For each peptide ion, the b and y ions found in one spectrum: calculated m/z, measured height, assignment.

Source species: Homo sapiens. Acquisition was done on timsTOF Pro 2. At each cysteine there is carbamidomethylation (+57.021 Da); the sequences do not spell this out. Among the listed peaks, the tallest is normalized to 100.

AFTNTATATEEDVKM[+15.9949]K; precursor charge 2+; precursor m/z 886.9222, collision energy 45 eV
294.148 | 72.95 (y2+);
422.243 | 91.89 (y3+);
434.203 | 66.65 (b4+);
521.312 | 100.00 (y4+);
535.251 | 81.10 (b5+);
765.381 | 91.89 (y6+);
879.421 | 88.28 (b9+);
1066.509 | 92.77 (y9+);
1137.506 | 49.56 (b11+);
1167.556 | 85.60 (y10+);
1238.593 | 70.26 (y11+)

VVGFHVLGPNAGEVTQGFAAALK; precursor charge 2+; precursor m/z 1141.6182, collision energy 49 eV
473.308 | 96.34 (y5+);
540.293 | 45.26 (b5+);
639.361 | 80.52 (b6+);
677.398 | 90.53 (y7+);
752.445 | 100.00 (b7+);
809.467 | 52.64 (b8+);
906.504 | 64.75 (y9+);
1091.600 | 47.36 (b11+);
1148.621 | 42.63 (b12+);
1191.637 | 61.57 (y12+);
1376.717 | 46.85 (y14+);
1376.732 | 38.94 (b14+);
1530.791 | 12.10 (y16+)

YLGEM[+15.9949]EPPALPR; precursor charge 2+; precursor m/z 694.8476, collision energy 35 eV
272.172 | 100.00 (y2+);
277.155 | 67.87 (b2+);
385.256 | 65.82 (y3+);
463.219 | 84.18 (b4+);
553.346 | 81.10 (y5+);
650.398 | 65.82 (y6+);
836.349 | 62.74 (b7+);
926.476 | 42.36 (y8+);
1112.541 | 56.10 (y10+)

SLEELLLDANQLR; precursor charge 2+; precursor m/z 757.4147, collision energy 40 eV
416.262 | 53.42 (y3+);
459.209 | 100.00 (b4+);
530.305 | 16.50 (y4+);
572.293 | 56.30 (b5+);
601.342 | 64.55 (y5+);
685.377 | 53.42 (b6+);
716.369 | 56.79 (y6+);
798.461 | 36.40 (b7+);
829.453 | 37.87 (y7+);
942.537 | 84.47 (y8+);
984.525 | 77.69 (b9+);
1055.621 | 56.79 (y9+);
1098.568 | 31.54 (b10+);
1184.663 | 38.35 (y10+)